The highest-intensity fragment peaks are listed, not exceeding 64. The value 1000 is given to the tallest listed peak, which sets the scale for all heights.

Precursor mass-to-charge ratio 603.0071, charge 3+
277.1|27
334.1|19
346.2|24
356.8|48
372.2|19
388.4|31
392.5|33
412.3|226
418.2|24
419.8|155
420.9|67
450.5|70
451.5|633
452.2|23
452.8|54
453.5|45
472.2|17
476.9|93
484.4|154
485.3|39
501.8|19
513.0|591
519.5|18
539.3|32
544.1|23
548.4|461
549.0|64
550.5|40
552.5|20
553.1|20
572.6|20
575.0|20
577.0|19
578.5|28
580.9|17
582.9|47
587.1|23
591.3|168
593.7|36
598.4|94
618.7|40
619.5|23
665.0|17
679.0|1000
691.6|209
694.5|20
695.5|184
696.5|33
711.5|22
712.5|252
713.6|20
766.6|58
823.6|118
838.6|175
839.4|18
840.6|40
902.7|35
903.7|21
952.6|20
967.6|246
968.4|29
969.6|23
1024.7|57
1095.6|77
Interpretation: (+304.21)-IC(+57.02)LFEGANFK(+304.21) - 0.99
Molecular formula: C71[13C]14H133N15[15N]4O21S
Explained intensity: 73%
Bonds covered: 8 of 9
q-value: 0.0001
Source protein: Beta-crystallin B1 (Crybb1, Q9WVJ5)
Position in protein: 149-158
Order not shown by the fragments: I1-C2
Peaks accounted for:
b(9)^2: 679.0
y(1): 451.5
b(6)^2: 513.0
b(7)^2: 548.4
y(3): 712.5
b(5): 967.6
b(3): 691.6
y(9)^2 or y(3)-NH3: 695.5
b(4): 838.6
b(4)^2: 419.8
b(5)^2: 484.4
y(5)-NH3: 823.6
y(2): 598.4
b(7): 1095.6
b(6): 1024.7
y(3)^2: 356.8
y(5): 840.6
b(5) 13C: 968.4
b(2): 578.5
y(3)-H2O: 694.5
y(3) 13C: 713.6
y(6)-NH3: 952.6

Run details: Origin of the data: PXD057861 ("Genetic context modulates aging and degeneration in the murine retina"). Organism(s): Mus musculus. Experimental condition: material: retina; mixed conditions: nine mouse strains at 4, 12 and 18 months, both sexes, plus pooled carrier channel. The digest was prepared with trypsin. Note that the data were acquired on Orbitrap Eclipse with CID fragmentation. Fragments were measured at unit resolution, so match them within 0.5 m/z.